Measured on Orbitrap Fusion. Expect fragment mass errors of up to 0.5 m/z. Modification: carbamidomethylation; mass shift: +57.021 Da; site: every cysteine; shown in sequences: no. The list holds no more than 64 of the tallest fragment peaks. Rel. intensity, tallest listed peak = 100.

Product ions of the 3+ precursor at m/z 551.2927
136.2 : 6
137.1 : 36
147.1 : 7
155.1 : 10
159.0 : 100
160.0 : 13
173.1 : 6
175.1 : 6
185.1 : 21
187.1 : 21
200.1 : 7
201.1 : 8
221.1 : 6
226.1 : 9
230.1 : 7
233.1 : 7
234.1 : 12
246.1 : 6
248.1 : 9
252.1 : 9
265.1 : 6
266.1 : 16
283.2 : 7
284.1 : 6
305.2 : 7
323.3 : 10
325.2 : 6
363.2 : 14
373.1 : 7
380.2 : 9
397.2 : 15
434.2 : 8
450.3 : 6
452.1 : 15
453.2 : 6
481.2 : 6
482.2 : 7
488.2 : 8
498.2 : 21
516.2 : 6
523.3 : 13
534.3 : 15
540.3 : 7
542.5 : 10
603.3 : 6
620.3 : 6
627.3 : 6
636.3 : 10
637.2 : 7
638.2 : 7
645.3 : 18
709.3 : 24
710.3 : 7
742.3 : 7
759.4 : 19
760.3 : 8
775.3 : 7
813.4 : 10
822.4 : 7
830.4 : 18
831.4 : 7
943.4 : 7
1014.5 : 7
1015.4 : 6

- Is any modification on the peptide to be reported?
  Yes, the peptide carries a heavy SILAC label on K5 and a heavy SILAC label on K15.

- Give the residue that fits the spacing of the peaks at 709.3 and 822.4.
  Taking the difference yields 113.1, in agreement with leucine or isoleucine (L/I), residue mass 113.1.

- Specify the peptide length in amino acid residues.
  Peptide length = 15 residues.

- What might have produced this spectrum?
  #1 SVADK[Label:13C(6)15N(2)]EAIANFTNQK[Label:13C(6)15N(2)] [99%]

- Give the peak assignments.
  137.1	y1-H2O
155.1	y1
159.0	a2
187.1	b2
230.1	a3
266.1	y2-NH3
283.2	y2
323.3	y5^2+
373.1	b4
380.2	y3-NH3 or y6^2+
397.2	y3
498.2	y4
620.3	b6-H2O
627.3	y5-H2O
645.3	y5
709.3	b7
710.3	b7 13C
742.3	y6-NH3
759.4	y6
760.3	y6 13C
813.4	y7-NH3
822.4	b8
830.4	y7
831.4	y7 13C
1014.5	y9

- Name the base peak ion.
  m/z 159.0 is identified as a2, representing the first 2 residues (SV), charge 1+, minus CO.

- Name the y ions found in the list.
  y1, y2, y3, y4, y5, y6, y7 and y9.

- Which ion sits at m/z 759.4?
  Peak at m/z 759.4, assigned y6: the last 6 residues (NFTNQK), charge 1+.

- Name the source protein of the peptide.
  BMP-2-inducible protein kinase (BMP2K, Q9NSY1), residues 599 to 613.